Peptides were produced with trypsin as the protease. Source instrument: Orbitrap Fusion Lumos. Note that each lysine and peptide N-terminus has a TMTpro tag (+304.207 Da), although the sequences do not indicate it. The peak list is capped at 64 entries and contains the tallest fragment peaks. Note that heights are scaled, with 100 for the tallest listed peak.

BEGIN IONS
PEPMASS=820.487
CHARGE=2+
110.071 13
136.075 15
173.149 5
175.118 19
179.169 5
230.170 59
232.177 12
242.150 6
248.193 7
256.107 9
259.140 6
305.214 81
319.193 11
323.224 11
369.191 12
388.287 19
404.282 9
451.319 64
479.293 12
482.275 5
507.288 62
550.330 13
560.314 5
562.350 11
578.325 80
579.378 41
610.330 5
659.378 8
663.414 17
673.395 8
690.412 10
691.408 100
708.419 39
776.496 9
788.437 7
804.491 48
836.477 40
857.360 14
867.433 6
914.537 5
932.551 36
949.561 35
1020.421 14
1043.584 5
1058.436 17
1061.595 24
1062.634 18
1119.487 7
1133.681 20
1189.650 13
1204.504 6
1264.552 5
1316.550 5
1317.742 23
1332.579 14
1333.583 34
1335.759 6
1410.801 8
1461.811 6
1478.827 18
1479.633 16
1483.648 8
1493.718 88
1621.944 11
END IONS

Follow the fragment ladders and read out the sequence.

The precursor has m/z 820.487 and charge 2+, which gives a neutral mass of 1638.959 Da.

y series | from C-terminus | start H2O + H+ (19.018):
y1 451.319: +432.301 = K(+304.21)
y2 579.378: +128.059 = Q
y3 708.419: +129.041 = E
y4 836.477: +128.058 = Q
y5 949.561: +113.084 = L/I
y7 1133.681: +184.120 = maybe A + L/I; order not shown
Beyond the last y ion, up to the whole peptide (MH+): 506.29 = maybe A + M, or C + V, or D + S, or T + T, after taking off the terminal +304.21; order not shown

b series, read from the N-terminus, beginning at a proton (1.007):
b(n) 507.288: +506.281 = maybe A + M, or C + V, or D + S, after taking off the terminal +304.21; order not shown
b(n) 578.325: +71.037 = A
b(n) 691.408: +113.083 = L/I
b(n) 804.491: +113.083 = L/I
b(n) 932.551: +128.060 = Q
b(n) 1061.595: +129.044 = E
b(n) 1189.650: +128.055 = Q
Mass difference, last b ion to MH+ minus H2O: 432.31 = K(+304.21)

What the steps support is [gap 506.281]ALLQEQK; they leave the rest open. Read L as L or I.

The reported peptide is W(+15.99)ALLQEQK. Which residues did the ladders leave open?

506.281 Da is (+304.21)-W(+15.99), whose residues add up to 506.281.
Its calculated mass is 1638.959 Da, and the precursor gives 1638.959.

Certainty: 90%
Assigned peaks:
242.150: int. LQ
305.214: cleaved tag
451.319: y1
479.293: a1
507.288: b1
550.330: a2
560.314: b2-H2O
562.350: y2-NH3
578.325: b2
579.378: y2
663.414: a3
673.395: b3-H2O
690.412: y3-H2O
691.408: b3
708.419: y3
776.496: a4
804.491: b4
836.477: y4
914.537: b5-H2O
932.551: b5
949.561: y5
1043.584: b6-H2O
1061.595: b6
1133.681: y7
1189.650: b7